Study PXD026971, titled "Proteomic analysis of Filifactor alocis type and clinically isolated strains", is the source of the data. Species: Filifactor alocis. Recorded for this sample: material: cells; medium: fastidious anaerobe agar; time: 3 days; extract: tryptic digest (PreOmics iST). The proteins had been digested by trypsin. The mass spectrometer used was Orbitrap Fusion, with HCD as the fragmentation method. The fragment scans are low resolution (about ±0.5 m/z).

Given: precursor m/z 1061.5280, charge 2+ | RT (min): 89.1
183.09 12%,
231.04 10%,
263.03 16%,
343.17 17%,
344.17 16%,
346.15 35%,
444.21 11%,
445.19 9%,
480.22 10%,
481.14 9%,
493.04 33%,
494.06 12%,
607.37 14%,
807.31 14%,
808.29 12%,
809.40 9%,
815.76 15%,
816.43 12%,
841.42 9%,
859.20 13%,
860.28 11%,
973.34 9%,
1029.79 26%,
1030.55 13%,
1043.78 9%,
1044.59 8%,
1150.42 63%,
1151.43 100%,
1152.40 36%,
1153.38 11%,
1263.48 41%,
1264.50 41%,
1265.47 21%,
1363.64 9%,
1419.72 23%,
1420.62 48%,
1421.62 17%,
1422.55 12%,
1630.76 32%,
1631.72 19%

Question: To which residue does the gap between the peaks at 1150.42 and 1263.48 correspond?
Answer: Measured gap 113.06 versus residue mass 113.08: a match to leucine or isoleucine (L/I).

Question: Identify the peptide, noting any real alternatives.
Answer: TEDM[+15.9949]PIGVIPMDSIYTPVK
Certainty: very high

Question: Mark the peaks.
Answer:
* 231.04 = b2
* 343.17 = y3
* 346.15 = b3
* 444.21 = y4
* 493.04 = b4
* 494.06 = b4 M+1
* 607.37 = y5
* 807.31 = y7
* 815.76 = y15++
* 841.42 = b8-H2O
* 859.20 = b8
* 1150.42 = y10
* 1263.48 = y11
* 1419.72 = y13

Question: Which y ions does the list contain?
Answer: y3, y4, y5, y7, y10, y11, y13 and y15.

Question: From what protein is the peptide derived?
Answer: DNA-directed RNA polymerase subunit alpha (rpoA, D6GQ45), residues 156 to 174.